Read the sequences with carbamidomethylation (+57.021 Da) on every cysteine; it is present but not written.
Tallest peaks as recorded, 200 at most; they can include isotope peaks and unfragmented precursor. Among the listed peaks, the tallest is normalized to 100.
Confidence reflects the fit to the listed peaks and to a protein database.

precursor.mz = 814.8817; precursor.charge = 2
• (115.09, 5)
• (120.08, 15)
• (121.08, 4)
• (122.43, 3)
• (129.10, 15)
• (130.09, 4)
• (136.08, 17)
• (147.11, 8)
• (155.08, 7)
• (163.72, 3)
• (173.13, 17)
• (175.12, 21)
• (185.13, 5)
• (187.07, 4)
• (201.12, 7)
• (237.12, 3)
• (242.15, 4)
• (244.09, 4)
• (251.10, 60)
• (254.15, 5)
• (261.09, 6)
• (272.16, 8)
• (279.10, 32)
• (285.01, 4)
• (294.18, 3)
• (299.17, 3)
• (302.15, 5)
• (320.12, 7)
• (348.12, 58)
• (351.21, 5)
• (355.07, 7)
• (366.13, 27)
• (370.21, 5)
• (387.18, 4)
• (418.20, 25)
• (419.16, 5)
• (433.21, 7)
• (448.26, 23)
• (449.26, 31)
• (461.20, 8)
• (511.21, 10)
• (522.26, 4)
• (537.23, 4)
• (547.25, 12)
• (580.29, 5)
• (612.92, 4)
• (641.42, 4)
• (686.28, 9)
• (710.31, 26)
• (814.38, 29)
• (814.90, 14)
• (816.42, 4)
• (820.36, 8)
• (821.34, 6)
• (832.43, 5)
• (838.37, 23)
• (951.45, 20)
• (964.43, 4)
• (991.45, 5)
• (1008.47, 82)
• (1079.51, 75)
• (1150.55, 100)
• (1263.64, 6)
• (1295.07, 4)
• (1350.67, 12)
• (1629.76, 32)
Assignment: DYSIAAGLQYEGGER (very high)
Precursor mass error: +0.6 ppm
Intensity explained: 70%
Bonds covered: 11 of 14
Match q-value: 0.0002
Measured neutral mass: 1627.749 Da
Order taken from the database: D1-Y2, G12-E14
Fragment assignments: 175.12 [y1]; 418.20 [y4]; 547.25 [y5]; 710.31 [y6]; 838.37 [y7]; 951.45 [y8]; 1008.47 [y9]; 1079.51 [y10]; 1150.55 [y11]; 1263.64 [y12]; 1350.67 [y13]; 279.10 [b2]; 366.13 [b3]; 820.36 [y7-H2O]; 821.34 [y7-NH3]; 991.45 [y9-NH3]; 261.09 [b2-H2O]; 348.12 [b3-H2O]; 461.20 [b4-H2O]; 251.10 [a2]; 173.13 [SI-CO internal]; 185.13 [IA internal]; 187.07 [EG internal]; 201.12 [SI internal]; 242.15 [LQ internal]; 244.09 [EGG internal]; 254.15 [SIA-H2O internal]; 272.16 [SIA internal]; 299.17 [GLQ internal]; 370.21 [AGLQ internal]; 136.08 [imm. Y]

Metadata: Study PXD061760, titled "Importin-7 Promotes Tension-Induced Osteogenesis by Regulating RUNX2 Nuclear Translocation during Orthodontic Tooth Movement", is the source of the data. The sample was obtained from Rattus norvegicus. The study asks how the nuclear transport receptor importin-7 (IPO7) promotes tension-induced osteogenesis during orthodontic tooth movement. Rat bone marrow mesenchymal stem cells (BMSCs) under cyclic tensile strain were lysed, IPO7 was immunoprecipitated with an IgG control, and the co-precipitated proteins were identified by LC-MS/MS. Digestion was done with trypsin. MS instrument: Q Exactive. Processing: isotope clusters collapsed and converted to charge 1; other peaks left as measured.